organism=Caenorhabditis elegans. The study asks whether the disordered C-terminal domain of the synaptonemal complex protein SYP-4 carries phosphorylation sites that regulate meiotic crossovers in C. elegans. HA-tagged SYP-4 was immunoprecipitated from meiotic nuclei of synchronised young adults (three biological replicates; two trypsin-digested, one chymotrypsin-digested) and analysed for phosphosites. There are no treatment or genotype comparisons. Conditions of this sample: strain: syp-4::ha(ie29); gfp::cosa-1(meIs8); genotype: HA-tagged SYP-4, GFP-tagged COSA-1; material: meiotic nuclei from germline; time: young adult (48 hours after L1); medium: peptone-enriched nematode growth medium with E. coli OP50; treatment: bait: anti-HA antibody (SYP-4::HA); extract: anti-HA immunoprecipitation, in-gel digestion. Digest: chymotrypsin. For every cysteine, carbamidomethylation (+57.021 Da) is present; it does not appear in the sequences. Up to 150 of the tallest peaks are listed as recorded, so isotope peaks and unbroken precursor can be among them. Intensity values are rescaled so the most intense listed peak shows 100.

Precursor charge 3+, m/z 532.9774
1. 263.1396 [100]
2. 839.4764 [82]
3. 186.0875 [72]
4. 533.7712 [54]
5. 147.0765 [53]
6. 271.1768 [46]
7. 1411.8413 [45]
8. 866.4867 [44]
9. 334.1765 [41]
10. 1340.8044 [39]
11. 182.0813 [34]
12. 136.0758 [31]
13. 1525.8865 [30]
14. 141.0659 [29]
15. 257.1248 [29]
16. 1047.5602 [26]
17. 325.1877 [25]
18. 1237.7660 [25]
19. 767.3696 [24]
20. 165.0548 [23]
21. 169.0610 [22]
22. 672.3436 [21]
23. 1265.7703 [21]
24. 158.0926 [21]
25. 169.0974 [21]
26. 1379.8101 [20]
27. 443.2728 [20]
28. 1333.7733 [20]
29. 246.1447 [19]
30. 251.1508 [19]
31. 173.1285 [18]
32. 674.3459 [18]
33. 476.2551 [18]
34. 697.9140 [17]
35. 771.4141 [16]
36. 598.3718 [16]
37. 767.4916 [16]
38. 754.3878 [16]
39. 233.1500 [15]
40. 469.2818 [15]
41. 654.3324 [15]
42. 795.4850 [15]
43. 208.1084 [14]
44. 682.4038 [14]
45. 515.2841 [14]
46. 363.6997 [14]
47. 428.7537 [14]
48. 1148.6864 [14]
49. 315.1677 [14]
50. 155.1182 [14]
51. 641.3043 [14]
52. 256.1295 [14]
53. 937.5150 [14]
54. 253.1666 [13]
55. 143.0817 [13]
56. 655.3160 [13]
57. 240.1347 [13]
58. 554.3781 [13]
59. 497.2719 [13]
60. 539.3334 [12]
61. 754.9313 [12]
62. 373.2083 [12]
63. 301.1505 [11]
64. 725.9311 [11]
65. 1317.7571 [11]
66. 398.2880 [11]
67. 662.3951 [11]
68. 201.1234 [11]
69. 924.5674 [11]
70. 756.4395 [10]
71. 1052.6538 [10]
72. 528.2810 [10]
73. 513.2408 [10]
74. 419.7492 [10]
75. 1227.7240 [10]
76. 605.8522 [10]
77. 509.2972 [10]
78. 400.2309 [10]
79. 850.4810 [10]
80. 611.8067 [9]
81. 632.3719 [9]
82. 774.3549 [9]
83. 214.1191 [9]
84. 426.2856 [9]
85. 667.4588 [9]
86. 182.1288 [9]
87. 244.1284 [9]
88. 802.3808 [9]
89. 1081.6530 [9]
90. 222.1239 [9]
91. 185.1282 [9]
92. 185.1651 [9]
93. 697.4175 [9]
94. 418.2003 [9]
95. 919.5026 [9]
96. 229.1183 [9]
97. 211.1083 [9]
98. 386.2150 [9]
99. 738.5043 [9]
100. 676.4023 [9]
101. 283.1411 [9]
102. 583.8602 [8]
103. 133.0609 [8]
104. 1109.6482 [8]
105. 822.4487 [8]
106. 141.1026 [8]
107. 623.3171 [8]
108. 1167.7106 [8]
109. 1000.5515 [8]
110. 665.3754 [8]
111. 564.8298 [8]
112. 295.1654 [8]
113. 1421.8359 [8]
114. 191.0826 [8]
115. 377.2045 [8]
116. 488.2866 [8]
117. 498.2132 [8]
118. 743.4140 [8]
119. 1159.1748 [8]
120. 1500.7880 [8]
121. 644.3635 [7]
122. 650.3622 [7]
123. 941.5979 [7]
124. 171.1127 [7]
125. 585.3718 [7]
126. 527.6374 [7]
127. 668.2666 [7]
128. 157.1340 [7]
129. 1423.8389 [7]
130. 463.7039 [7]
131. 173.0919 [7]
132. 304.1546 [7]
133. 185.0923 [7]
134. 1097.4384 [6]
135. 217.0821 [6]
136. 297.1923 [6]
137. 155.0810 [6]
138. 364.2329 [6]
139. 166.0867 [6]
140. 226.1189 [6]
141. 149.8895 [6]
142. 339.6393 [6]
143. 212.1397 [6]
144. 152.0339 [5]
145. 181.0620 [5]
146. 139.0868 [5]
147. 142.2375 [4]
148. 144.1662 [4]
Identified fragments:
- 147.0765: y1+
- 246.1447: y2+
- 488.2866: y4+
- 674.3459: y6+
- 564.8298: y10++
- 1227.7240: y11+
- 1340.8044: y12+
- 1411.8413: y13+
- 1525.8865: y14+
- 509.2972: y14+++
- 186.0875: b2+
- 257.1248: b3+
- 469.2818: b5+
- 682.4038: b7+
- 795.4850: b8+
- 1109.6482: b11+
- 676.4023: b13++
- 725.9311: b14++
- 229.1183: y2-NH3+
- 605.8522: y11-NH3++
- 662.3951: y12-NH3++
- 697.4175: y13-H2O++
- 697.9140: y13-NH3++
- 754.9313: y14-NH3++
- 169.0610: b2-NH3+
- 665.3754: b7-NH3+
- 1333.7733: b13-H2O+
- 158.0926: a2+
- 767.4916: a8+
- 1081.6530: a11+
- 315.1677: internal-KGE
- 426.2856: internal-LVRG
Top candidate: ANALVRGIKGEKNVQ (secure, 99%)
Chemical formula: C68H121N23O21; Mass error: -0.2 ppm; Backbone bonds with an ion: 11 of 14; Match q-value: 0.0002; From protein: Malate dehydrogenase, mitochondrial (mdh-2, O02640); Location: 263-277; Organism: Caenorhabditis elegans; Neutral mass: 1595.910 Da